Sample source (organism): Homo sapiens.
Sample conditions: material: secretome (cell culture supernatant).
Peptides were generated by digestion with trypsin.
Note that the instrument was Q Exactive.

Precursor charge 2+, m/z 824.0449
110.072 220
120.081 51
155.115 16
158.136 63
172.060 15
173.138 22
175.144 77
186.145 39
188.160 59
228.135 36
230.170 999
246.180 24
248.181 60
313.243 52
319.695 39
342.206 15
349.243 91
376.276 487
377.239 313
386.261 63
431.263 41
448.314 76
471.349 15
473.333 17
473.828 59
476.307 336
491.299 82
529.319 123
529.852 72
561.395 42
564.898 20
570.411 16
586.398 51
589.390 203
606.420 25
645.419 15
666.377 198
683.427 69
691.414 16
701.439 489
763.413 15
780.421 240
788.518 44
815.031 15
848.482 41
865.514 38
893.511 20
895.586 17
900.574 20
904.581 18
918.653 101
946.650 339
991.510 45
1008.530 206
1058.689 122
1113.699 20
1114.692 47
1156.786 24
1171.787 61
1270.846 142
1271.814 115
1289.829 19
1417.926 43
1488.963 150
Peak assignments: 376.276 [y1 +K[TMT6plex]], 491.299 [y2 +D], 701.439 [y4 +PI], 1058.689 [y5 +K[TMT6plex]], 529.852 [y5^2], 1171.787 [y6 +I], 586.398 [y6^2], 1270.846 [y7 +V], 377.239 [b1 +[TMT6plex]-F], 476.307 [b2 +V], 589.390 [b3 +I], 946.650 [b4 +K[TMT6plex]], 473.828 [b4^2], 1156.786 [b6 +PI], 1271.814 [b7 +D], 683.427 [y4-18], 349.243 [a1], 448.314 [a2], 561.395 [a3], 918.653 [a4], 815.031 [parent-18^2], 471.349 [internal IK[TMT6plex]], 120.081 [imm. F], 230.170 [intact tag]
Leading candidate: [TMT6plex]-FVIK[TMT6plex]PIDK[TMT6plex]
Chance of being right: 99%
Elemental formula: C71[13C]12H138N13[15N]3O17
Monoisotopic mass: 1646.0739 Da
Error: +0.8 ppm
Cleavages seen: 6 of 7